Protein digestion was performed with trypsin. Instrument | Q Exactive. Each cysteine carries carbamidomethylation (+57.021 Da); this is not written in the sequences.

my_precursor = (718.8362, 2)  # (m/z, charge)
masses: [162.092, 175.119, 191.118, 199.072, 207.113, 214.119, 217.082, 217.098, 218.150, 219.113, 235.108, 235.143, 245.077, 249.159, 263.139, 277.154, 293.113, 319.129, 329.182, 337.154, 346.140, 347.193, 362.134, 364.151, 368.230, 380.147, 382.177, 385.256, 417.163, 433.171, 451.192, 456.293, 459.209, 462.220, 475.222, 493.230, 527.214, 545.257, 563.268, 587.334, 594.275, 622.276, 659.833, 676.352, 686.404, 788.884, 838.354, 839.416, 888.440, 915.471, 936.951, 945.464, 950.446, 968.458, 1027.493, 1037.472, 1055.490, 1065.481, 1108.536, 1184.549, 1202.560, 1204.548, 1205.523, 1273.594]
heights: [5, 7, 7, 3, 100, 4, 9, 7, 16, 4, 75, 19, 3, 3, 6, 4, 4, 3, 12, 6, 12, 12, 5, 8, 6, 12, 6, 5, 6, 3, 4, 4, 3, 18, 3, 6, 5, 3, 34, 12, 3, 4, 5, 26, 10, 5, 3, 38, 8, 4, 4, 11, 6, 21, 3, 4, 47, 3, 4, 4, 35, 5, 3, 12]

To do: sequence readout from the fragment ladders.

For precursor m/z 718.8362 and charge 2+: neutral mass 1435.658 Da.

y series, read from the C-terminus, beginning at water plus a proton (19.018):
y2 218.150: +199.132 = perhaps A + K (order unknown)
y3 347.193: +129.043 = E
y5 563.268: +216.075 = perhaps D + T, or E + S (order unknown)
y6 676.352: +113.084 = L/I
y7 839.416: +163.064 = Y
y8 968.458: +129.042 = E
y9 1055.490: +87.032 = S
y10 1202.560: +147.070 = F
y11 1273.594: +71.034 = A
Subtract the last y ion from the whole peptide (MH+): 163.07 = Y

For the b series, read from the N-terminus and start from a proton (1.007):
b2 235.108: +234.101 = perhaps A + Y, or F + S, or H + P (order unknown)
b3 382.177: +147.069 = F

These steps get as far as YAFSEYL{216.075}E{199.132}, leaving the gaps open. Each L may be isoleucine.

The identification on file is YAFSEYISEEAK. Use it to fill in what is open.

SE accounts for the 216.075 gap (calc. 216.075).
AK accounts for the 199.132 gap (calc. 199.132).
Peptide mass: 1435.651 Da (calculated).

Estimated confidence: almost certain, 99%
Annotation: 191.118 internal AF-CO, 199.072 internal SE-H2O, 207.113 a2, 217.082 internal SE, 217.098 b2-H2O, 218.150 y2, 219.113 internal AF, 235.108 b2, 249.159 internal YI-CO, 277.154 internal YI, 293.113 internal EY, 329.182 y3-H2O, 346.140 internal FSE-H2O, 347.193 y3, 362.134 internal SEY-H2O, 364.151 internal FSE, 380.147 internal SEY, 382.177 b3, 417.163 internal SEEA, 459.209 y4-NH3, 493.230 internal SEYI, 527.214 internal FSEY, 545.257 y5-H2O, 563.268 y5, 676.352 y6, 839.416 y7, 950.446 y8-H2O, 968.458 y8, 1037.472 y9-H2O, 1055.490 y9, 1184.549 y10-H2O, 1202.560 y10, 1273.594 y11